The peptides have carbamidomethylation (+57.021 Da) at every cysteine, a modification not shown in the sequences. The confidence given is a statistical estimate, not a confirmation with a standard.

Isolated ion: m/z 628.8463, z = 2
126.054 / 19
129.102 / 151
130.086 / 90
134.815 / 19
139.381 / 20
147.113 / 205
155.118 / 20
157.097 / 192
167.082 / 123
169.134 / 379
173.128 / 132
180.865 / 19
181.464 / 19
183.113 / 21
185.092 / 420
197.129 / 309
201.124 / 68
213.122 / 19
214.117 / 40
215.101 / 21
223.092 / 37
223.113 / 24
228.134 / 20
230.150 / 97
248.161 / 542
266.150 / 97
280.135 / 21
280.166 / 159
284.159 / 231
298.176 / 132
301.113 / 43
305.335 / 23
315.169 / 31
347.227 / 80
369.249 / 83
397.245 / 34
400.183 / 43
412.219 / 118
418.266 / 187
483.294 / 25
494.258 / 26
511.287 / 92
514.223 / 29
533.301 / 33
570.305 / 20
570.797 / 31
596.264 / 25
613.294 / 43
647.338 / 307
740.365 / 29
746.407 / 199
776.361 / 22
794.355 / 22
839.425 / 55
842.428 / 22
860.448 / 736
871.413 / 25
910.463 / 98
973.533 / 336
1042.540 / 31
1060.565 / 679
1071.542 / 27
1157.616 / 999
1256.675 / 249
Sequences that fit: {"VPSINVNDAVTK": 0.99}
Elemental formula: C54H93N15O19; Share of listed intensity explained: 90%; Cleavages seen: 10 of 11; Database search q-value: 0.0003; Observed mass: 1255.678 Da; Termini: one end was not made by the enzyme; Stretches of unproven order: N7-D8
Labelled peaks: 147.113 is y1, 248.161 is y2, 347.227 is y3, 418.266 is y4, 647.338 is y6, 746.407 is y7, 860.448 is y8, 973.533 is y9, 1060.565 is y10, 1157.616 is y11, 197.129 is b2, 284.159 is b3, 397.245 is b4, 511.287 is b5, 839.425 is b8, 910.463 is b9, 129.102 is y1-H2O, 130.086 is y1-NH3, 230.150 is y2-H2O, 315.169 is y6-H2O++, 570.305 is y11-H2O++, 570.797 is y11-NH3++, 266.150 is b3-H2O, 494.258 is b5-NH3, 169.134 is a2, 369.249 is a4, 483.294 is a5, 157.097 is PS-CO internal, 167.082 is PS-H2O internal, 173.128 is SI-CO internal, 183.113 is SI-H2O internal, 185.092 is PS internal, 201.124 is SI internal, 214.117 is NV internal, 228.134 is IN internal, 280.166 is PSI-H2O internal, 298.176 is PSI internal, 301.113 is NDA internal, 400.183 is VNDA internal, 412.219 is PSIN internal

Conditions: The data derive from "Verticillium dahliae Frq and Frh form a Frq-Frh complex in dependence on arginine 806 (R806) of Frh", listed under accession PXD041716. Organism of origin: Verticillium dahliae JR2. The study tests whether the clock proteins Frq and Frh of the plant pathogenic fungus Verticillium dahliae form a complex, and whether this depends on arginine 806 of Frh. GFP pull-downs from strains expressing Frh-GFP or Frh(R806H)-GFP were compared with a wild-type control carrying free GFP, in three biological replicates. Peptides were generated by digestion with trypsin. The measurements were made on Q Exactive HF. Where isotope peaks gave a fragment's charge, it was converted to its singly charged m/z.